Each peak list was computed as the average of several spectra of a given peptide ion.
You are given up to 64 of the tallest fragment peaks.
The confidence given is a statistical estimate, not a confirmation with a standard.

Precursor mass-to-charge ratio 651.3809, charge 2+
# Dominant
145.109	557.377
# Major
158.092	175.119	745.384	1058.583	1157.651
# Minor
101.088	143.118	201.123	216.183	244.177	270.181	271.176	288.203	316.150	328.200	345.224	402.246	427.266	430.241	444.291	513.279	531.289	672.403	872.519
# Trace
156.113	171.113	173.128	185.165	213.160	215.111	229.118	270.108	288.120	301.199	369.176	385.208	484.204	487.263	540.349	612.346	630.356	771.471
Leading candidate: [iTRAQ4plex]-VGETVDLVGLR (secure)
PTMs: an iTRAQ 4-plex tag on the N-terminus | Calculated monoisotopic mass: 1300.7473 Da | Share of listed intensity explained: 92% | Cleavages seen: 10 of 10 | Protein: Elongation factor Tu, chloroplastic (TUFA, P17745) | Protein positions: 316-326 | Protein's organism: Arabidopsis thaliana | Order not fixed by the main ion series: none
Identified fragments: 143.118 (int GL-CO); 145.109 (intact tag); 158.092 (y_1-NH3); 171.113 (int GL); 173.128 (int TV-CO); 175.119 (y_1); 185.165 (int LV-CO); 201.123 (int TV); 213.160 (int LV); 216.183 (a_1); 229.118 (int DL); 244.177 (b_1); 270.108 (int GET-H2O); 270.181 (int LVG); 271.176 (y_2-NH3); 288.120 (int GET); 288.203 (y_2); 301.199 (b_2); 316.150 (int TVD); 328.200 (y_3-NH3); 345.224 (y_3); 385.208 (int DLVG); 402.246 (a_3); 427.266 (y_4-NH3); 430.241 (b_3); 444.291 (y_4); 513.279 (b_4-H2O); 531.289 (b_4); 540.349 (y_5-NH3); 557.377 (y_5); 612.346 (b_5-H2O); 630.356 (b_5); 672.403 (y_6); 745.384 (b_6); 771.471 (y_7); 872.519 (y_8); 1058.583 (y_10)

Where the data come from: This sample is of Arabidopsis thaliana origin. These are HCD spectra.